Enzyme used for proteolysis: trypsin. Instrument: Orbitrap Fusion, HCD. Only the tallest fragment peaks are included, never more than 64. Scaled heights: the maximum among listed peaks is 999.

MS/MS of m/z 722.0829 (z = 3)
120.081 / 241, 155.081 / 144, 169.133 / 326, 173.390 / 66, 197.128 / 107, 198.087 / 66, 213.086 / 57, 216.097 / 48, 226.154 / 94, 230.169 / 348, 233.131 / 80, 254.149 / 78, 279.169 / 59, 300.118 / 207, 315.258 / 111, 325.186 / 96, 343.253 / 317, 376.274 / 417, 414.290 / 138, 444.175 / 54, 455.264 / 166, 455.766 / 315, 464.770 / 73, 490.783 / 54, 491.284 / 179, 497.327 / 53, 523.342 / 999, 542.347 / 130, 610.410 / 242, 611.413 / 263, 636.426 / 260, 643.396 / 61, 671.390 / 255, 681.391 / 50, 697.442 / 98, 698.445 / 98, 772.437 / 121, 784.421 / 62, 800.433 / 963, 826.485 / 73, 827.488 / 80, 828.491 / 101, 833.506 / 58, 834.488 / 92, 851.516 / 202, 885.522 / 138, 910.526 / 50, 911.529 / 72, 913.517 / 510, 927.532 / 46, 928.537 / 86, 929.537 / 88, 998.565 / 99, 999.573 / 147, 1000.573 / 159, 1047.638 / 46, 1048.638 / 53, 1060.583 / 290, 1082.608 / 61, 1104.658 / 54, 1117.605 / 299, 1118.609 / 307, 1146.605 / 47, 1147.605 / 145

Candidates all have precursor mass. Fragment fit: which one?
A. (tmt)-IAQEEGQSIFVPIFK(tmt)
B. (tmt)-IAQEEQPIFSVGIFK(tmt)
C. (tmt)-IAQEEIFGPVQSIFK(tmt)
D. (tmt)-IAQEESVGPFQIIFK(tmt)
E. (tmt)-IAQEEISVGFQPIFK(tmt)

C, namely (tmt)-IAQEEIFGPVQSIFK(tmt).

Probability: 99%
Assigned peaks:
y2: 523.342
b5: 800.433
b6: 913.517
y1: 376.274
cleaved tag: 230.169
int PV-CO: 169.133
b1: 343.253
b8+i: 1118.609
b8: 1117.605
b7: 1060.583
y3: 636.426
b4: 671.390
imm. F: 120.081
y5: 851.516
int GP: 155.081
b2: 414.290
a6: 885.522
b3: 542.347
a5: 772.437
a1: 315.258
int PV: 197.128
int PVQ: 325.186
y5-NH3: 834.488
int GPV: 254.149
int QS-H2O: 198.087
a4: 643.396
y5-H2O: 833.506
y8: 1104.658
y7+i: 1048.638
int QS: 216.097
y7: 1047.638